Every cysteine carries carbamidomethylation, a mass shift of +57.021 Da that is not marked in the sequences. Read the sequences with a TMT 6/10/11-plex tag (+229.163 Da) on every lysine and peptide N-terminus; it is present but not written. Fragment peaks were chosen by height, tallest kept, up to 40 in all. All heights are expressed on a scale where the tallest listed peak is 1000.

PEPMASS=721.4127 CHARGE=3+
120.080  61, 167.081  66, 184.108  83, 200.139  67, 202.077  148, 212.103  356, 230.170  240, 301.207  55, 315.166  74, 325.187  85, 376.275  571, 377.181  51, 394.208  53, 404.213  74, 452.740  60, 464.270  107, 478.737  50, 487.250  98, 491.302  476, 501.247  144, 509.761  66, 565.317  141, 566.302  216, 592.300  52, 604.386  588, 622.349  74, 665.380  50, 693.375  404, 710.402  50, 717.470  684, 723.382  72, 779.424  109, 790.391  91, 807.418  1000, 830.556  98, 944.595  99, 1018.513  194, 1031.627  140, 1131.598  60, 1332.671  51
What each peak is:
376.28  y1 +K
491.30  y2 +D
604.39  y3 +L
717.47  y4 +L
830.56  y5 +I
944.60  y6 +N
1031.63  y7 +S
301.21  b1 +A
464.27  b2 +Y
565.32  b3 +T
693.38  b4 +Q
807.42  b5 +N
1018.51  b7 +PN
1131.60  b8 +L
1332.67  b10 +SN
790.39  b5-17
665.38  a4
779.42  a5
184.11  internal-NP-28
212.10  internal-NP
315.17  internal-NLS
325.19  internal-PNL
230.17  tag ion
Ranked matches:
- AYTQNPNLSNILLDK [0.99]
Chemical formula: C91[13C]8H162N22[15N]2O29 | Mass error: +0.7 ppm | Share of listed intensity explained: 80% | Backbone bonds with an ion: 13 of 14 | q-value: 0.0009 | From protein: 6-phosphogluconate dehydrogenase, decarboxylating (gndA, A0A411DHH8) | Precursor neutral mass: 2161.216 Da | Cleavage: one end was not made by the enzyme

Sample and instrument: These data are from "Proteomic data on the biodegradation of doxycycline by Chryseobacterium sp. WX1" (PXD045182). The sample material stems from Chryseobacterium sp. P567. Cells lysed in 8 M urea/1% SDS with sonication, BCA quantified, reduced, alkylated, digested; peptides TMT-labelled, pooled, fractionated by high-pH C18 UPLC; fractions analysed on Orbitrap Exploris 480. Sample conditions: strain: WX1; material: cells; time: 24 h; medium: doxycycline degradation medium. Proteins were cut into peptides with trypsin. For these measurements the instrument was Orbitrap Exploris 480 and fragmentation was done by HCD.